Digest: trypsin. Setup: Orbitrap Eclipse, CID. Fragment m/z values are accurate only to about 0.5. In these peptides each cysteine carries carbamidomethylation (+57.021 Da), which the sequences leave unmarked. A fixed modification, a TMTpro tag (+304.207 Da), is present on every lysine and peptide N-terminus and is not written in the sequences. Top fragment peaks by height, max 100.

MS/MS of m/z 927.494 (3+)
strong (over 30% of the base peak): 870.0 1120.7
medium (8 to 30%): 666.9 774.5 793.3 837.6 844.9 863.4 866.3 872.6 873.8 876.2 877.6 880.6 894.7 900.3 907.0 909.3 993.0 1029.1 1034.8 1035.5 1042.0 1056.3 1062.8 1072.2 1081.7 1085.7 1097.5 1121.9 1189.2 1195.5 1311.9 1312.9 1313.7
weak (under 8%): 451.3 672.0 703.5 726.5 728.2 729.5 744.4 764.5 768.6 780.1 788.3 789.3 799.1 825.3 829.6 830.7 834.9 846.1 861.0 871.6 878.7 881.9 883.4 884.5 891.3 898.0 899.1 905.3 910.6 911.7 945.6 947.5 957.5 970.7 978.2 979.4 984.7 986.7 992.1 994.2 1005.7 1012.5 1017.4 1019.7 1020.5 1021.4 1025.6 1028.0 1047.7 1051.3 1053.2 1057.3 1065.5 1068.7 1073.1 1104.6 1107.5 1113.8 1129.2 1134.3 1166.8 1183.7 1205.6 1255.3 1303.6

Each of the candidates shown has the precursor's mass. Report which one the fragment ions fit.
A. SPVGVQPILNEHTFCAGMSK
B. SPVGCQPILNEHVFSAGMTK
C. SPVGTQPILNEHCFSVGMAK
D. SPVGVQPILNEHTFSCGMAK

Choice A, SPVGVQPILNEHTFCAGMSK. In terms of matched b and y ions, the counts are 18 for A, 6 for B, 9 for C and 15 for D.

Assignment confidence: near certain, 99%
Identified fragments: 451.3 = y1, 744.4 = b5, 793.3 = y11^2, 872.6 = b6, 907.0 = y13^2, 957.5 = y6, 1097.5 = y17^2, 1104.6 = y7, 1195.5 = y19^2 or b9, 1205.6 = y8